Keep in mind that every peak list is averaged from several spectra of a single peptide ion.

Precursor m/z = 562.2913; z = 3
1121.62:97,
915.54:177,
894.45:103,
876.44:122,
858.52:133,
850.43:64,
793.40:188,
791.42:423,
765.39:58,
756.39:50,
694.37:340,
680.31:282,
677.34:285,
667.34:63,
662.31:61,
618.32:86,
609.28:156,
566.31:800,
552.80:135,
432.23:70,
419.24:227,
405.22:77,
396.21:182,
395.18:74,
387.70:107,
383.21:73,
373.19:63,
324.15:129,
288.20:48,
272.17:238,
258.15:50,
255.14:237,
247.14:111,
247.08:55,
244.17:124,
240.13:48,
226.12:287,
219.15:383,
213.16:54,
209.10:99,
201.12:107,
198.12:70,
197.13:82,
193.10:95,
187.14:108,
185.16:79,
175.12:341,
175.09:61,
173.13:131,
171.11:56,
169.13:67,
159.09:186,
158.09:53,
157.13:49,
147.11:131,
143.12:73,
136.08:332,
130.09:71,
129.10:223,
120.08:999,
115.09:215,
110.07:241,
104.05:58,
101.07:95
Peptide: N[Deamidated]GLWHALTPQFFPR - 99%
Modifications: deamidation on N1
Taxon: Escherichia coli
Order not shown by the fragments: N1-H5
Ion assignments:
  101.07 immonium Q
  110.07 immonium H
  120.08 immonium F
  143.12 internal-GL-CO
  158.09 y1-NH3
  159.09 immonium W
  171.11 internal-GL
  175.12 y1
  198.12 internal-PQ-CO
  209.10 internal-HA
  226.12 internal-PQ
  255.14 y2-NH3
  258.15 a3
  272.17 y2
  324.15 internal-WH
  373.19 internal-PQF
  387.70 y6-NH3++
  395.18 internal-WHA
  396.21 y6++
  419.24 y3
  566.31 y4
  609.28 b5
  662.31 b6-H2O
  677.34 y5-NH3
  680.31 b6
  694.37 y5
  765.39 a7
  791.42 y6
  793.40 b7
  876.44 b8-H2O
  894.45 b8

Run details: The sample was sourced from Escherichia coli. The spectra were recorded with HCD fragmentation.